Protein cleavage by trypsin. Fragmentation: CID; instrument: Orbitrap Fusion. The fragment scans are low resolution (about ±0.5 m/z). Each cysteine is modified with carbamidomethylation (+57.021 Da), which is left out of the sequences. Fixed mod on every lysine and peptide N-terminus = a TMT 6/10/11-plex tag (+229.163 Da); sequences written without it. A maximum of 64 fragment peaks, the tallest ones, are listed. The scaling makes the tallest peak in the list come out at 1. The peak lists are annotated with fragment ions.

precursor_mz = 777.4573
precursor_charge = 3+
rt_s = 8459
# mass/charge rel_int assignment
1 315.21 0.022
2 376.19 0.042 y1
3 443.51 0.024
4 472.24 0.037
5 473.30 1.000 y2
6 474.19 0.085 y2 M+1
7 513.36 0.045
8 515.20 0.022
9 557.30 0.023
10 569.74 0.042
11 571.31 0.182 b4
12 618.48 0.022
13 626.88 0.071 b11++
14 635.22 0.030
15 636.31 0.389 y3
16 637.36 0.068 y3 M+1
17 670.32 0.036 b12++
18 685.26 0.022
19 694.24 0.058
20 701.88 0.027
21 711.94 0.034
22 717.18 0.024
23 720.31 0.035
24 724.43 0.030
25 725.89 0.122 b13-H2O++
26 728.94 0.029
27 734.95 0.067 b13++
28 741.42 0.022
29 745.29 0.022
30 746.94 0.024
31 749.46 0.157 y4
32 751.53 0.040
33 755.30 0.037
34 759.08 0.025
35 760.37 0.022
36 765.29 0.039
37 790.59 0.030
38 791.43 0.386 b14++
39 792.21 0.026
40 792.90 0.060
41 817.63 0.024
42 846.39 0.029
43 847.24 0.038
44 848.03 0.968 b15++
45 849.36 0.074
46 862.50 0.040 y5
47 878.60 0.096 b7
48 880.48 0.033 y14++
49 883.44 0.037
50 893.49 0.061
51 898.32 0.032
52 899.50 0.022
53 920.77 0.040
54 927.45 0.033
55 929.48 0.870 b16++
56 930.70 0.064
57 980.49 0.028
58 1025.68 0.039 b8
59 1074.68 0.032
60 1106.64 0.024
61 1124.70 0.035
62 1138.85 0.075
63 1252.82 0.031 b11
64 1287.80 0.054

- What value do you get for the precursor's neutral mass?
  2329.350 Da, found by subtracting 1.00728 from the m/z and multiplying the difference by 3.

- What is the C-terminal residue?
  K = lysine.

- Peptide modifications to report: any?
  No reportable modification.

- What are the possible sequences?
  GGVQPPIFLGGSEILYPK
Confidence: very high

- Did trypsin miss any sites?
  None present.